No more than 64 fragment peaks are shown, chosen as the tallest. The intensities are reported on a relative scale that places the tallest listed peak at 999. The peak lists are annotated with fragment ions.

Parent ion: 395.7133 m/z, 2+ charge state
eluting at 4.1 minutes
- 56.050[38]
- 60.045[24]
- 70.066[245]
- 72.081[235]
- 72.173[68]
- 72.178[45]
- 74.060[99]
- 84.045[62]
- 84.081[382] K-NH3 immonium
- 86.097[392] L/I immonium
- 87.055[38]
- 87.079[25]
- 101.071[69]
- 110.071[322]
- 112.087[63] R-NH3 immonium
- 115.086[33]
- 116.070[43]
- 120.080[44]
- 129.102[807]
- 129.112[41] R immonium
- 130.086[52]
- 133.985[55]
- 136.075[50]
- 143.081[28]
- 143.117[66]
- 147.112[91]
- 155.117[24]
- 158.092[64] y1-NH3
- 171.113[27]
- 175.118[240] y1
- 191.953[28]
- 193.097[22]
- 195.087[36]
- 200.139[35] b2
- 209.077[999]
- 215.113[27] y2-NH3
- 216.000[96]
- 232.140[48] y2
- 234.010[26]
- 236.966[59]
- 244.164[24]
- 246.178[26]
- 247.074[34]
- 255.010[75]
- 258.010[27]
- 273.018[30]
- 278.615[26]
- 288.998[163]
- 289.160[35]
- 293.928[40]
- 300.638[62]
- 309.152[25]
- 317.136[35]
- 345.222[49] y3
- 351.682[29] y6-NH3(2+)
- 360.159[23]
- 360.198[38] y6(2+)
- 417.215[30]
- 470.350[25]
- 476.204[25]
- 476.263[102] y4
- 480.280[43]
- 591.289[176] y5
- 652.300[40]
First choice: AKDMIGR
Estimated probability: 99%
Modifications: none; Formula: C32H59N11O10S; Monoisotopic mass: 789.4167 Da; Matched intensity: 27%; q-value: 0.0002; Protein match: Polyribonucleotide nucleotidyltransferase (pnp, A0A0K2GJQ2); Residues: 606-612; Neutral mass: 789.412 Da; Residues the ladder does not order: none

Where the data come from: The sample is from Nitrospira moscoviensis. Conditions of this sample: run type: fraction series; strain: M-1; genome: NZ_CP011801.1; material: cells; medium: NOB mineral salts medium with nitrite; setting: membrane bioreactor, steady state; extract: soluble protein fraction, high pH reversed-phase fractionated; fraction: high pH fraction 2. The protease here was trypsin. Instrument: Q Exactive.